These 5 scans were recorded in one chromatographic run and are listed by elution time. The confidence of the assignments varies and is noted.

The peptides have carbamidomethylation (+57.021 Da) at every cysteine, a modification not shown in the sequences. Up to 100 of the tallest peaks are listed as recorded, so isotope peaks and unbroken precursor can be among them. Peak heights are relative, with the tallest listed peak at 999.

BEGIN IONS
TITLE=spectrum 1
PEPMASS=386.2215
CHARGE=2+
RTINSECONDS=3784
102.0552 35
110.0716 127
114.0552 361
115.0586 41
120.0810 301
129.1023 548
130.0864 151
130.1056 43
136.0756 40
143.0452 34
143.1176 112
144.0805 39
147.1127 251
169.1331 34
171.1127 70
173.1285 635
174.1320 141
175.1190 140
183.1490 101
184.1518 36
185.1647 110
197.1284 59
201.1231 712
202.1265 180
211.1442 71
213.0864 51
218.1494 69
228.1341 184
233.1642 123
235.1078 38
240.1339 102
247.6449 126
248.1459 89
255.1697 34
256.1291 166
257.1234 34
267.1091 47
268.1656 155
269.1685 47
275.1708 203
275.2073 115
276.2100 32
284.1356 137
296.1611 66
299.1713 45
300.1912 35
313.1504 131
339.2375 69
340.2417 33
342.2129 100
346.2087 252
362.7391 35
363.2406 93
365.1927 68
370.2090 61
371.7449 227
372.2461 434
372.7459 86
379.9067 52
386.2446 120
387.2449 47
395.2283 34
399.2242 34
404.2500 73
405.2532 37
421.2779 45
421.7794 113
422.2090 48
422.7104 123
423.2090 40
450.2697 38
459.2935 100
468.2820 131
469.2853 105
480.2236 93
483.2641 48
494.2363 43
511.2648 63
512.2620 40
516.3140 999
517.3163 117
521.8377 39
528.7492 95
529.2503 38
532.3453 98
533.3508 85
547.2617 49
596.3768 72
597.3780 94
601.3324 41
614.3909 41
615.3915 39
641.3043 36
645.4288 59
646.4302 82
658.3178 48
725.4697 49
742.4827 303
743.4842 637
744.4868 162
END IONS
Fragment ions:
m/z 129.10: y1-H2O
m/z 130.09: y1-NH3
m/z 130.11: y1-H2O 13C
m/z 143.05: b2
m/z 147.11: y1
m/z 201.12: y2-NH3
m/z 202.13: y2-NH3 13C
m/z 218.15: y2
m/z 228.13: a3
m/z 256.13: b3
m/z 275.17: y3
m/z 299.17: int GLAG
m/z 313.15: b4
m/z 346.21: y4
m/z 459.29: y5
m/z 516.31: y6
m/z 517.32: y6 13C
Putative peptide: [Formyl]-GGLGLAGAK
ID confidence: 90%
Modified residues: formylation on the N-terminus
Mass error: -0.3 ppm
Bonds covered: 7 of 8
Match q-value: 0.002
Neutral mass: 770.428 Da

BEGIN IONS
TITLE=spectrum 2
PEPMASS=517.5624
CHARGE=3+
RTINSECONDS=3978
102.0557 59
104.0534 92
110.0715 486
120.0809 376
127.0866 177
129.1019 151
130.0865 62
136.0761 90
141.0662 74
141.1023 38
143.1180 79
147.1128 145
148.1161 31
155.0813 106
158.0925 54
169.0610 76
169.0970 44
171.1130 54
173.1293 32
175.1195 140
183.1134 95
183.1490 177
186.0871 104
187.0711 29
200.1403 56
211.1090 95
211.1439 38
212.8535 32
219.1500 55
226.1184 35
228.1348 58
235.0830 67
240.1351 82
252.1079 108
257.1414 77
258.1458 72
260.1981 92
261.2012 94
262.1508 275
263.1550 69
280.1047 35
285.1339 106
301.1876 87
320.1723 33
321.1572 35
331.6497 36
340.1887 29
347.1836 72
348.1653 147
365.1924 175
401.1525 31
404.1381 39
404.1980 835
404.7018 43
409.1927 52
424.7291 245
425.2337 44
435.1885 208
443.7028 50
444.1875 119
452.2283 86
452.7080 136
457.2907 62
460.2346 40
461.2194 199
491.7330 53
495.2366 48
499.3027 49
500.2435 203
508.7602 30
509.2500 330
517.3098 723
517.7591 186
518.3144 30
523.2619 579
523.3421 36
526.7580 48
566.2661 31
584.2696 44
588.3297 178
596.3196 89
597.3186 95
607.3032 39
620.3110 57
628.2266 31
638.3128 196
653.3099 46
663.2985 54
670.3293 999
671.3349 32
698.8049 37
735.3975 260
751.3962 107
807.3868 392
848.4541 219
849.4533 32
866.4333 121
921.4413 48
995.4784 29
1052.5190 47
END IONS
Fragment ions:
m/z 102.06: E immonium
m/z 104.05: M immonium
m/z 120.08: F immonium
m/z 127.09: a2
m/z 129.10: y1-H2O
m/z 130.09: y1-NH3
m/z 147.11: y1
m/z 148.12: y1 13C
m/z 155.08: b2
m/z 301.19: y3
m/z 457.29: y4
m/z 526.76: y9++
m/z 584.27: y10++
m/z 588.33: y5
m/z 698.80: y12++
m/z 735.40: y6
m/z 866.43: y7
m/z 995.48: y8
m/z 1052.52: y9
Putative peptide: GPNDDGEMFMRPGK
ID confidence: 99%
Modified residues: none
Mass error: +0.0 ppm
Bonds covered: 10 of 13
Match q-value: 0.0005
Neutral mass: 1549.665 Da
Termini: one end was not made by the enzyme

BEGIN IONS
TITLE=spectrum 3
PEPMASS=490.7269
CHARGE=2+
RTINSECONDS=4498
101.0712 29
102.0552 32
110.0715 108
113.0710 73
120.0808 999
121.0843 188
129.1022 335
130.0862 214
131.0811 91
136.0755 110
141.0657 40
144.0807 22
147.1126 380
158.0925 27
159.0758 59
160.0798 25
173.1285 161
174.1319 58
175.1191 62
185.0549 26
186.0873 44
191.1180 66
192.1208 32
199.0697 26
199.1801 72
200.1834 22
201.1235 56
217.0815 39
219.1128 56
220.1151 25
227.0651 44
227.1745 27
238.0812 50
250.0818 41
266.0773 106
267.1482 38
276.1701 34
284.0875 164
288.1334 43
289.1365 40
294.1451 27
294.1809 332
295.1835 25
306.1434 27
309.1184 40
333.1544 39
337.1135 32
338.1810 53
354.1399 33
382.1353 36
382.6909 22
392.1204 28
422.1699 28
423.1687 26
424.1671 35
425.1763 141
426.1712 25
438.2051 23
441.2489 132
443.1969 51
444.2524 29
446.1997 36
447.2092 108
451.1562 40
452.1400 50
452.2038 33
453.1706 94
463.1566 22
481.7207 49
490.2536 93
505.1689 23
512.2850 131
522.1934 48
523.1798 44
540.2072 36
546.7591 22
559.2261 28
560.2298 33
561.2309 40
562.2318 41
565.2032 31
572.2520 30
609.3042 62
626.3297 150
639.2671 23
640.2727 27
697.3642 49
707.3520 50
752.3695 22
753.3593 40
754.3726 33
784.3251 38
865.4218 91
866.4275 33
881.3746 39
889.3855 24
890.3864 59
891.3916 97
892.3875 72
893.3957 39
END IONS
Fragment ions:
m/z 102.06: E immonium
m/z 120.08: F immonium
m/z 121.08: F immonium 13C
m/z 129.10: y1-H2O
m/z 130.09: y1-NH3
m/z 147.11: y1
m/z 158.09: int AN-CO
m/z 186.09: int AN
m/z 191.12: int AF-CO
m/z 199.07: a2
m/z 219.11: int AF
m/z 227.07: b2
m/z 266.08: b3-H2O
m/z 276.17: y2-H2O
m/z 284.09: b3
m/z 294.18: y2
m/z 295.18: y2 13C
m/z 333.15: int NAF
m/z 337.11: b4-H2O
m/z 441.25: y3
m/z 451.16: b5-H2O
m/z 452.14: b5-NH3
m/z 481.72: precursor-H2O++
m/z 512.29: y4
m/z 522.19: b6-H2O
m/z 523.18: b6-NH3
m/z 540.21: b6
m/z 609.30: y5-NH3
m/z 626.33: y5
m/z 697.36: y6
m/z 865.42: y8-H2O
m/z 866.43: y8-H2O 13C
Putative peptide: D[Dehydrated]EGANAFFK
ID confidence: 65%
Other possibilities: DE[Dehydrated]GANAFFK, probability 25%
Positional isomers that this scan does not fully resolve.
Neutral mass: 979.439 Da

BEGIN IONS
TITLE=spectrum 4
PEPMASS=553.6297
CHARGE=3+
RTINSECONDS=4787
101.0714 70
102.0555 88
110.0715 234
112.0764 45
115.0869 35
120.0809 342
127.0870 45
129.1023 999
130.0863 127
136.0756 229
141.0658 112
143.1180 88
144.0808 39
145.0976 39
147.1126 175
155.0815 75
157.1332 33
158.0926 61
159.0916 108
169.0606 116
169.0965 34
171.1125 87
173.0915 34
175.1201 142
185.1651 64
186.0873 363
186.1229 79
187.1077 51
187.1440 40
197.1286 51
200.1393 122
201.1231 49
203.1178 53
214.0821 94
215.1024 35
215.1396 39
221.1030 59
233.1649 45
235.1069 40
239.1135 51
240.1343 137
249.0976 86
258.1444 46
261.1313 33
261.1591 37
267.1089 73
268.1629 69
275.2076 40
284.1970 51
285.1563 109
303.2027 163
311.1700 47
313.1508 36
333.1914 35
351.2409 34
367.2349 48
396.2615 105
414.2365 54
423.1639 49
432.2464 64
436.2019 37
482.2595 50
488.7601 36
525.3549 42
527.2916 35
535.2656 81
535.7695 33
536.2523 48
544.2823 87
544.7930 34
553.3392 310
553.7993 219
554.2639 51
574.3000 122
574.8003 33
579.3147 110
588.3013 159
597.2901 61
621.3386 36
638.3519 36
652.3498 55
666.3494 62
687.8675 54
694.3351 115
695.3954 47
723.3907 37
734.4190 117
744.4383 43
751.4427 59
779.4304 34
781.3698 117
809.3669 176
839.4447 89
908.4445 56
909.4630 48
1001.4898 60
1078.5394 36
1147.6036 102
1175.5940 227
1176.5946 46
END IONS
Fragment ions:
m/z 102.06: E immonium
m/z 120.08: F immonium
m/z 129.10: y1-H2O
m/z 130.09: y1-NH3
m/z 147.11: y1
m/z 158.09: a2
m/z 169.06: b2-NH3
m/z 186.09: b2
m/z 285.16: b3
m/z 303.20: y2
m/z 311.17: b7-NH3++
m/z 367.23: int PGLV
m/z 396.26: int VAKP
m/z 414.24: y3-H2O
m/z 432.25: y3
m/z 482.26: int PGLVD
m/z 579.31: y4
m/z 588.30: y10++
m/z 597.29: int PGLVDD
m/z 621.34: b7-NH3
m/z 652.35: y11++
m/z 687.87: y12++
m/z 694.34: y5
m/z 734.42: b8-NH3
m/z 751.44: b8
m/z 809.37: y6
m/z 908.44: y7
m/z 1078.54: y9
m/z 1175.59: y10
m/z 1176.59: y10 13C
Putative peptide: ANVAKPGLVDDFEK[Formyl]K
ID confidence: 90%
Modified residues: formylation on K14
Mass error: -0.2 ppm
Bonds covered: 12 of 14
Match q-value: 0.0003
Neutral mass: 1657.867 Da

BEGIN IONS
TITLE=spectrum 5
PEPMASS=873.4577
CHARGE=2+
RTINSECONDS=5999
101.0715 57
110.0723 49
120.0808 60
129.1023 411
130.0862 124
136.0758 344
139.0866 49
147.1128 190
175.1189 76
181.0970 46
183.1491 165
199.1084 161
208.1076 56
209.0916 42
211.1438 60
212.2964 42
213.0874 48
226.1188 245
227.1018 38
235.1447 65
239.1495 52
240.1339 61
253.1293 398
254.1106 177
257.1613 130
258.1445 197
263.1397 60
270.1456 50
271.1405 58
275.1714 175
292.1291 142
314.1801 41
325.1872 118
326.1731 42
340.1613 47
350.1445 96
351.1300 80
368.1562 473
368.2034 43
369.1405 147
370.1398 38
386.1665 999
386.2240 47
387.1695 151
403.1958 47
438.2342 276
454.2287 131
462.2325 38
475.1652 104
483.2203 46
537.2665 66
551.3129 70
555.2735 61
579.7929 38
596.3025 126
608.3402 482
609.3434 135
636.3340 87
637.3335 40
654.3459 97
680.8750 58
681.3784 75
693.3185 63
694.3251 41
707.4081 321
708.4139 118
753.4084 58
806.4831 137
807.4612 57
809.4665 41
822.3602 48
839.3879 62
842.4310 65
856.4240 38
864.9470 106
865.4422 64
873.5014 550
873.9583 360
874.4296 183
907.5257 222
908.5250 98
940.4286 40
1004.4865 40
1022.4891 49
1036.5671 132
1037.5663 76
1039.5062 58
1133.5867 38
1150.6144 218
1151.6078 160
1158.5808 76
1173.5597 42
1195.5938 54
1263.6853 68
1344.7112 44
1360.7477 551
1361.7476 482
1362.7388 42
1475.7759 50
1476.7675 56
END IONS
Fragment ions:
m/z 101.07: Q immonium
m/z 129.10: y1-H2O
m/z 130.09: y1-NH3
m/z 136.08: Y immonium
m/z 147.11: y1
m/z 183.15: int PL-CO
m/z 211.14: int PL
m/z 213.09: int DP
m/z 253.13: b2-H2O
m/z 254.11: b2-NH3
m/z 257.16: y2-H2O
m/z 258.14: y2-NH3
m/z 271.14: b2
m/z 275.17: y2
m/z 292.13: int YQ
m/z 325.19: int PLN
m/z 326.17: int DPL
m/z 368.16: b3-H2O
m/z 369.14: b3-NH3
m/z 386.17: b3
m/z 387.17: b3 13C
m/z 438.23: y3
m/z 454.23: int PLNE
m/z 462.23: int GLYQ
m/z 483.22: b4
m/z 551.31: y4
m/z 555.27: int PLNET
m/z 596.30: b5
m/z 608.34: y5
m/z 609.34: y5 13C
m/z 654.35: int PLNETV
m/z 680.88: y12++
m/z 681.38: y12++ 13C
m/z 693.32: b6-NH3
m/z 694.33: b6-NH3 13C
m/z 707.41: y6
m/z 708.41: y6 13C
m/z 806.48: y7
m/z 822.36: b7-NH3
m/z 839.39: b7
m/z 864.95: precursor-NH3++
m/z 865.44: precursor-NH3++ 13C
m/z 907.53: y8
m/z 908.53: y8 13C
m/z 940.43: b8
m/z 1036.57: y9
m/z 1037.57: y9 13C
m/z 1039.51: b9
m/z 1133.59: y10-NH3
m/z 1150.61: y10
m/z 1151.61: y10 13C
m/z 1195.59: b11
m/z 1263.69: y11
m/z 1360.75: y12
m/z 1361.75: y12 13C
m/z 1475.78: y13
m/z 1476.77: y13 13C
Putative peptide: [Formyl]-NKDPLNETVVGLYQK
ID confidence: 90%
Modified residues: formylation on the N-terminus
Mass error: +0.7 ppm
Bonds covered: 13 of 14
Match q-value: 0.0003
Neutral mass: 1744.901 Da

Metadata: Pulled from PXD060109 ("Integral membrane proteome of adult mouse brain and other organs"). Sample species: Mus musculus. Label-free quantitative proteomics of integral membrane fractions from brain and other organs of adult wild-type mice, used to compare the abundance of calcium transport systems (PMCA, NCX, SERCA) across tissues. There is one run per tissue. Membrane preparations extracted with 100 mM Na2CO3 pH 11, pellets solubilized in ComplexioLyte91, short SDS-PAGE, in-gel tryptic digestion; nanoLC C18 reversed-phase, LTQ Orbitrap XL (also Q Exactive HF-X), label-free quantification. Peptides were produced with trypsin as the protease.